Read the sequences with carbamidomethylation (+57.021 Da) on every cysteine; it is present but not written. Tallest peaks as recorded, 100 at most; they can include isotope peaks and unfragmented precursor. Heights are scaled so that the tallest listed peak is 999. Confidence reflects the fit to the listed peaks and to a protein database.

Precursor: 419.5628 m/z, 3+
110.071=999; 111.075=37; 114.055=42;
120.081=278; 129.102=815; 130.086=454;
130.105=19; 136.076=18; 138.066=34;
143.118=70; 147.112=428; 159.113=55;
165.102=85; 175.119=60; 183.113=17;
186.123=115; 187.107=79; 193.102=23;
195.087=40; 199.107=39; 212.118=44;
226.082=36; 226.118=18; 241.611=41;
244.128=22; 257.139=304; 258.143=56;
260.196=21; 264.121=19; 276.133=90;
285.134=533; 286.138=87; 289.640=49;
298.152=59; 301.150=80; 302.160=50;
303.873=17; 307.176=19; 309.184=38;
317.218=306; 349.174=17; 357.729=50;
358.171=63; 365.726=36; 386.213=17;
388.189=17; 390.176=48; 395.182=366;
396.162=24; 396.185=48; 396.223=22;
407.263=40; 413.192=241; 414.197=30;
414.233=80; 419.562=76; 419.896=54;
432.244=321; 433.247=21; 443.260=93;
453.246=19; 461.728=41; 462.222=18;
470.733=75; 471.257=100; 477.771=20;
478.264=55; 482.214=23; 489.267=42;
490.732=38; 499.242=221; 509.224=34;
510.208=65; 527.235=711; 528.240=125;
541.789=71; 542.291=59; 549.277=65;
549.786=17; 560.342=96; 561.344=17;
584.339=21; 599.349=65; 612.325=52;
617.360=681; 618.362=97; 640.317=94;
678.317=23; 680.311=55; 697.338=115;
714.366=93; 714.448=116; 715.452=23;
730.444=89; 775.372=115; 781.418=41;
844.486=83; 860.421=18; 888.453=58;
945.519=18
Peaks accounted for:
  110.071 Imm-H
  129.102 y1-18
  527.235 b4
  617.360 y6
  285.134 b2
  130.086 y1-17
  147.112 y1
  395.182 b3-18
  432.244 y4
  317.218 y3
  257.139 a2
  120.081 Imm-F
  413.192 b3
  499.242 b9(2+)
  528.240 b4 isotope
  186.123 internal GK
  697.338 b6
  618.362 y6 isotope
  560.342 y5
  640.317 b5
  276.133 internal FQ
  730.444 y7
  286.138 internal DGL
  844.486 y8
  414.233 y4-18
  301.150 internal GKD
  419.562 parent(3+)
  470.733 b8(2+)
  510.208 b4-17
  599.349 y6-18
  358.171 internal GKDG
  258.143 a2 isotope
  159.113 y3(2+)
  478.264 y9-17(2+)
  680.311 b6-17
  419.896 parent(3+) isotope
  612.325 a5
  396.185 b3-18 isotope
  390.176 internal FQN
  461.728 b8-18(2+)
  490.732 b9-17(2+)
  309.184 y6(2+)
  111.075 Imm-H isotope
  365.726 y7(2+)
  509.224 b4-18
  414.197 b3 isotope
  396.162 b3-17
  244.128 internal KD
  433.247 y4 isotope
  260.196 y2
  477.771 y9-18(2+)
  130.105 y1-18 isotope
  264.121 b4(2+)
  462.222 b8-17(2+)
  349.174 b6(2+)
  561.344 y5 isotope
Plausible peptides: {"HFQNLGKDGLK": 0.99}
Modifications: none
Matched intensity: 82%
Backbone bonds with an ion: 9 of 10
Taxon: Homo sapiens
Observed mass: 1255.667 Da
Stretches of unproven order: H1-F2

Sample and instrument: The sample was taken from Homo sapiens. Conditions of this sample: material: right atrium biopsy; clinical group: mitral valve regurgitation; fraction: 3. Proteolytic enzyme: trypsin. Which instrument and fragmentation? Q Exactive and HCD.